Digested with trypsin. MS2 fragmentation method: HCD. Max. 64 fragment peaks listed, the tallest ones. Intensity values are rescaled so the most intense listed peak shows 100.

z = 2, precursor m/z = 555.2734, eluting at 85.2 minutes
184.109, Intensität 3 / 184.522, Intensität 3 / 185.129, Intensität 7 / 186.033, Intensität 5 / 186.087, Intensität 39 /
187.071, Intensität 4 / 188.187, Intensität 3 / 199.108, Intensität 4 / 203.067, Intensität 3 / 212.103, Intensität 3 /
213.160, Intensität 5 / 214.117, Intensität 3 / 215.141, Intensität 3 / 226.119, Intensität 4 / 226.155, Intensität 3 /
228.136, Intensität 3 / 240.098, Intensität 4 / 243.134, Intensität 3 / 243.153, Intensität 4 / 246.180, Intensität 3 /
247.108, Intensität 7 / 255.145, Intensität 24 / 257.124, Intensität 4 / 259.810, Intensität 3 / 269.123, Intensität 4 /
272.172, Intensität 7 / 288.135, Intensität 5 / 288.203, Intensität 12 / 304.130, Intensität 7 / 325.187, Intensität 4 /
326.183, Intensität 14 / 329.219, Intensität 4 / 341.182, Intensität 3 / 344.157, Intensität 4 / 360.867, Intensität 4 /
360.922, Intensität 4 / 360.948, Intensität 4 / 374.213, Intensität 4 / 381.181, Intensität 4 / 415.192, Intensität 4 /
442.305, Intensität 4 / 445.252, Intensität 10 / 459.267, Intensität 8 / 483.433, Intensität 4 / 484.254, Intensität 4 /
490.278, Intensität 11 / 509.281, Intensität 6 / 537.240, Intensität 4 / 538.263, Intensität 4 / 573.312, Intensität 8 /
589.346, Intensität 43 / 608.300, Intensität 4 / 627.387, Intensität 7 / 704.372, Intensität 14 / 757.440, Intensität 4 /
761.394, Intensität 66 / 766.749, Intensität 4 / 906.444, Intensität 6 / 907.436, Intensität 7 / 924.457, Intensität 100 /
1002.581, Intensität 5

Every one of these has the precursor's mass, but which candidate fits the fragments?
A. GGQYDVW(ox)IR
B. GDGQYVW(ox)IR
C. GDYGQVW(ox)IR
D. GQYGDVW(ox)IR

GQYGDVW(ox)IR, labeled D.

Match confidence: 90%
Ions assigned: 288.203 [y2], 490.278 [y3], 589.346 [y4], 704.372 [y5], 761.394 [y6], 924.457 [y7], 186.087 [b2], 906.444 [y7-H2O], 907.436 [y7-NH3]